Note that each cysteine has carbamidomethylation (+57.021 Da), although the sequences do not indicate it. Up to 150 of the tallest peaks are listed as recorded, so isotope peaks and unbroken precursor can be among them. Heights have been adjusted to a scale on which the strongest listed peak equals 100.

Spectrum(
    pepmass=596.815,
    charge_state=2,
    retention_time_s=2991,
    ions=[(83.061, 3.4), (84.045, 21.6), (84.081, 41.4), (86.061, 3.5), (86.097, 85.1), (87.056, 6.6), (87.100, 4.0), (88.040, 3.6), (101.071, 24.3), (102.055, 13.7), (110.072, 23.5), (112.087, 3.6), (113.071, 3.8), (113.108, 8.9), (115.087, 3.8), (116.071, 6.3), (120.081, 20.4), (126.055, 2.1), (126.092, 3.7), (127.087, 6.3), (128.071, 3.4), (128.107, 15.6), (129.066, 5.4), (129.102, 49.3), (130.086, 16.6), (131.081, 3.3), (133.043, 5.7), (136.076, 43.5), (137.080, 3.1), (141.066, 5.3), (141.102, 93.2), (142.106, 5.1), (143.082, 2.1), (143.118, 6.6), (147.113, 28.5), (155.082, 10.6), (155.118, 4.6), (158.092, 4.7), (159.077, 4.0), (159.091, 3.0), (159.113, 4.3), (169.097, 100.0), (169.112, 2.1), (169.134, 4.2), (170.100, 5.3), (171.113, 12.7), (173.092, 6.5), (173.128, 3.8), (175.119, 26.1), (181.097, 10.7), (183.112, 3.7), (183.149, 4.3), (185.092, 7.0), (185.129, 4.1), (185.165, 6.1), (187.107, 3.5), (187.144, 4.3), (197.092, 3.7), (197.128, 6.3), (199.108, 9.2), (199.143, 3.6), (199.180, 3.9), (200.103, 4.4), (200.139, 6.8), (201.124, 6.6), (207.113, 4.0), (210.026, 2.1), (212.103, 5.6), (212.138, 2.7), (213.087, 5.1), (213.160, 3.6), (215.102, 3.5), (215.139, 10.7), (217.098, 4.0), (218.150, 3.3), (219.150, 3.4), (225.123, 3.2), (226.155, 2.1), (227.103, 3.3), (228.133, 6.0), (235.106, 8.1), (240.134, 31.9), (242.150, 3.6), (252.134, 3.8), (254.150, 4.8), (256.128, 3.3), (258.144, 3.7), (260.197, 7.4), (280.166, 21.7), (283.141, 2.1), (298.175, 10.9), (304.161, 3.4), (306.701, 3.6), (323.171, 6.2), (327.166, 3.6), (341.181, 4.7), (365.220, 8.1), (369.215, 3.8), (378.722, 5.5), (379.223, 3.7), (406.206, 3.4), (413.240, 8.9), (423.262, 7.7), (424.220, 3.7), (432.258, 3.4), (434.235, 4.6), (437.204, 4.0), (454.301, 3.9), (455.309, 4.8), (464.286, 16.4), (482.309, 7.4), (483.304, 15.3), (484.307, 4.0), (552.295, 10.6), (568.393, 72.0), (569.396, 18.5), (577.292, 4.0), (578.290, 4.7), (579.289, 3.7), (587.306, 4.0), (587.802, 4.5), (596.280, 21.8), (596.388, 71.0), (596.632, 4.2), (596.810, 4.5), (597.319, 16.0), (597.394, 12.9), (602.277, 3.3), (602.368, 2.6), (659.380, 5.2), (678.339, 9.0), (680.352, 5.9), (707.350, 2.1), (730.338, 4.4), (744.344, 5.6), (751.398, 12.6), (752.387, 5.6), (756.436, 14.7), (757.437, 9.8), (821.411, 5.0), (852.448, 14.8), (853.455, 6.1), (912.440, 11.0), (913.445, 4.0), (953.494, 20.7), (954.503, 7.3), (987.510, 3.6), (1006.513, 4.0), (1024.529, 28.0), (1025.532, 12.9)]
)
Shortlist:
- (+26)-AAATTAQEYLK (0.80)
Measured neutral mass: 1191.615 Da
Ions assigned:
imm(E-H2O)	84.045
imm(K-NH3)	84.081
imm(L/I)	86.097
imm(L/I) isotope	87.100
imm(Q)	101.071
imm(E)	102.055
internal-AA-CO	115.087
y1-H2O	129.102
y1-NH3	130.086
imm(Y)	136.076
imm(Y) isotope	137.080
a2	141.102
a2 isotope	142.106
internal-AA	143.082
y1	147.113
internal-AT-H2O	155.082
b2	169.097
b2 isotope	170.100
internal-AT	173.092
internal-AQ	200.103
a3	212.138
b3	240.134
y2	260.197
b4-H2O	323.171
b4	341.181
y3	423.262
b5-H2O	424.220
precursor-H2O 2+	587.802
precursor 2+	596.810
y6	751.398
y7	852.448
y7 isotope	853.455
y8	953.494
y8 isotope	954.503
y9-H2O	1006.513
y9	1024.529
y9 isotope	1025.532

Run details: This one is from Homo sapiens. The protease here was trypsin. Acquisition details: instrument Q Exactive Plus, fragmentation HCD.